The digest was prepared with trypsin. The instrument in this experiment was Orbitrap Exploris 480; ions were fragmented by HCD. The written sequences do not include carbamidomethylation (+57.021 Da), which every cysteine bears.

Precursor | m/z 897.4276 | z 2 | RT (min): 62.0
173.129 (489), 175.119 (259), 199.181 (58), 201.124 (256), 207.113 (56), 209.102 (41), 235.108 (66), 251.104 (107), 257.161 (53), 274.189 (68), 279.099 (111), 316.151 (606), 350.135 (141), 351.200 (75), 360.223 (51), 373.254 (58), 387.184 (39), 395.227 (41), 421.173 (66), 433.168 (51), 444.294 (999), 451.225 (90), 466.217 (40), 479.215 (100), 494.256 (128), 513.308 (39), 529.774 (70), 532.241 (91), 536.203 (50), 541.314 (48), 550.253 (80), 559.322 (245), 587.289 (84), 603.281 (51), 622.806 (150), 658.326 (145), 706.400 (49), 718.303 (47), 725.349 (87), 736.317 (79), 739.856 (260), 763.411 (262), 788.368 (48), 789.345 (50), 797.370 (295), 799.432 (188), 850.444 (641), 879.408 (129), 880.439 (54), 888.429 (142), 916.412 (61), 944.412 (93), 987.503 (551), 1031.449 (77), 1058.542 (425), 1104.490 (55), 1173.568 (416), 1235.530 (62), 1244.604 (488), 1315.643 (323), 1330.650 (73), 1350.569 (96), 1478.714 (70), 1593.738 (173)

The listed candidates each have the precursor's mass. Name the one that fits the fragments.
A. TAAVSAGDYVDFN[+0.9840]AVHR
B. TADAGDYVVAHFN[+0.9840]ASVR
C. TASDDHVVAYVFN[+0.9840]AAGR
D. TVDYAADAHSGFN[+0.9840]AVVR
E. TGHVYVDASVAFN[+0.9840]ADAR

Result: D, TVDYAADAHSGFN[+0.9840]AVVR. b and y ions that find a matching peak: 1 for A, 2 for B, 1 for C, 30 for D and 1 for E.

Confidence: 99%
What each peak is: 173.129 is a2 | 175.119 is y1 | 201.124 is b2 | 207.113 is int(YA-28) | 209.102 is int(AH) | 235.108 is int(YA) | 251.104 is int(DY-28) | 257.161 is y2-17 | 274.189 is y2 | 279.099 is int(DY) | 316.151 is b3 | 350.135 is int(DYA) | 373.254 is y3 | 421.173 is int(DYAA) | 444.294 is y4 | 479.215 is b4 | 494.256 is y9^2 | 529.774 is y10^2 | 532.241 is b5-18 | 550.253 is b5 | 559.322 is y5 | 587.289 is y11^2 | 603.281 is b6-18 | 622.806 is y12^2 | 658.326 is y13^2 | 718.303 is b7-18 | 736.317 is b7 | 739.856 is y14^2 | 763.411 is y7 | 788.368 is y15-18^2 | 789.345 is b8-18 | 797.370 is y15^2 | 850.444 is y8 | 888.429 is precursor-18^2 | 916.412 is a9 | 944.412 is b9 | 987.503 is y9 | 1031.449 is b10 | 1058.542 is y10 | 1173.568 is y11 | 1235.530 is b12 | 1244.604 is y12 | 1315.643 is y13 | 1350.569 is b13 | 1478.714 is y14 | 1593.738 is y15